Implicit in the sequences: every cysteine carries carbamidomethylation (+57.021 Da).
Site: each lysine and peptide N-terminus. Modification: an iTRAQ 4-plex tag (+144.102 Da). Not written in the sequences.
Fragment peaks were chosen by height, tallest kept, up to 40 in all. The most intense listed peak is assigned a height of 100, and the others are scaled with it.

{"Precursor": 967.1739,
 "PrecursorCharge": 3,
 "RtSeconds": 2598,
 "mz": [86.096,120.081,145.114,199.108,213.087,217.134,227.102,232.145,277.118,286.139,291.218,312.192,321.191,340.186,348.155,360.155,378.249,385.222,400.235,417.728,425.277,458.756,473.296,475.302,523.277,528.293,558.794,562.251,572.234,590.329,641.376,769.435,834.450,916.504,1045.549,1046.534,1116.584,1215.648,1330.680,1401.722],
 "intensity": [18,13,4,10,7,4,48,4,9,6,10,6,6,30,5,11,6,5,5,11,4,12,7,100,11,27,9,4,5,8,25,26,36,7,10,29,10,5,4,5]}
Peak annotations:
291.218,y1 +K
378.249,y2 +S
475.302,y3 +P
590.329,y4 +D
834.450,y6 +PF
417.728,y6^2+
1046.534,y8 +PD
232.145,b1 +S
400.235,b3 +PA
528.293,b5 +GA
641.376,b6 +I
769.435,b7 +Q
916.504,b8 +F
1045.549,b9 +E
1116.584,b10 +A
1215.648,b11 +V
1330.680,b12 +D
1401.722,b13 +A
199.108,int PE-28
213.087,int PD
227.102,int PE
277.118,int FE
286.139,int AVD
340.186,int PEI
348.155,int FEA
360.155,int DPF
572.234,int PDPFD
86.096,immonium L/I
120.081,immonium F
ID: SPAGAIQFEAVDAPEIIPDPFDPSK (very strong)
PTMs: only the fixed ones | Formula: C127[13C]6H203N29[15N]2O41 | Calculated monoisotopic mass: 2898.4895 Da | Mass error: +3.6 ppm | Bonds covered: 17 of 24 | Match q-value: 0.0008 | Observed mass: 2898.500 Da | Residues the ladder does not order: P2-A3, G4-A5, P14-I17, P18-D19, P20-F21

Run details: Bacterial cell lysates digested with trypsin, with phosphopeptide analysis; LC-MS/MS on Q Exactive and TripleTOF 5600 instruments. Conditions of this sample: organism: Helicobacter pylori. Enzyme used for proteolysis: trypsin.